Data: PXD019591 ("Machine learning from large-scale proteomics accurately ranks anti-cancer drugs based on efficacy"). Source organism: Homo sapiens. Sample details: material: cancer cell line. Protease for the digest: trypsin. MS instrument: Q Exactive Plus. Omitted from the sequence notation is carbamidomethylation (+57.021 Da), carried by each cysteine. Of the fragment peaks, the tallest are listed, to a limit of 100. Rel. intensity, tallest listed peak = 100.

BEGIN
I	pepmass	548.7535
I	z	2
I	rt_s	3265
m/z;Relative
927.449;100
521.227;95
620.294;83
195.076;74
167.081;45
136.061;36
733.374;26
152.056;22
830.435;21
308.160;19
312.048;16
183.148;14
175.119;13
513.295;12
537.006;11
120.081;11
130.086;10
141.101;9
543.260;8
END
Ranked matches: {"VS[+79.9663]PLVWCR": "99%"}
Formula: C46H74N13O14PS
Calculated monoisotopic mass: 1095.4937 Da
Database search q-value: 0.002
Protein: SLAIN motif-containing protein 2 (SLAIN2, Q9P270)
Location: 146-153
Species: Homo sapiens
Precursor neutral mass: 1095.492 Da
Peptide ends: one end was not made by the enzyme
What each peak is:
- y_1, 175.119
- y_3, 521.227
- y_4, 620.294
- y_5, 733.374
- y_6, 830.435